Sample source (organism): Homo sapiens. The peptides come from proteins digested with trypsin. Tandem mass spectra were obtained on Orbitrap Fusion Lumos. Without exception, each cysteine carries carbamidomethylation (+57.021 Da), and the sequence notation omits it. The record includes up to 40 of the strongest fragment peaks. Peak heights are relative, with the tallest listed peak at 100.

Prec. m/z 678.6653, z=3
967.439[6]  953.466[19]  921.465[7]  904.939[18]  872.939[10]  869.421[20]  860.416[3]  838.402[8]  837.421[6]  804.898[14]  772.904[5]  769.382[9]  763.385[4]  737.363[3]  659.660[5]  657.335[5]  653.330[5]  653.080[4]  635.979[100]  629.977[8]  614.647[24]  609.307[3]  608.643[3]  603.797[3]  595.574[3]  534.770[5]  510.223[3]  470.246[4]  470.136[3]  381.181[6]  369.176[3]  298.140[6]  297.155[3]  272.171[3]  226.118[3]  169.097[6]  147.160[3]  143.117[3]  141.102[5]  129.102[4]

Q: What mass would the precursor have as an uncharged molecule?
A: Take the m/z, subtract 1.00728, multiply what remains by 3, and you get 2032.974 Da.

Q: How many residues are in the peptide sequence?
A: It has 19 residues.

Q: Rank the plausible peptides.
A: GAPAEAGKEQKETNIESM(ox)K
Est. probability: 99%

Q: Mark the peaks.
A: y3 = 381.181, y4 = 510.223, y6²⁺ = 369.176, y7 = 838.402, y8 = 967.439, y13²⁺ = 769.382, y14²⁺ = 804.898, y15²⁺ = 869.421, y16²⁺ = 904.939, y17²⁺ = 953.466, y17³⁺ = 635.979, y18³⁺ = 659.660, b3 = 226.118, b4 = 297.155, y1-H2O = 129.102, y14-CH4SO²⁺ = 772.904, y15-CH4SO²⁺ = 837.421, y15-H2O²⁺ = 860.416, y16-CH4SO²⁺ = 872.939, y17-CH4SO²⁺ = 921.465, precursor-CH4SO³⁺ = 657.335, internal-PAE = 298.140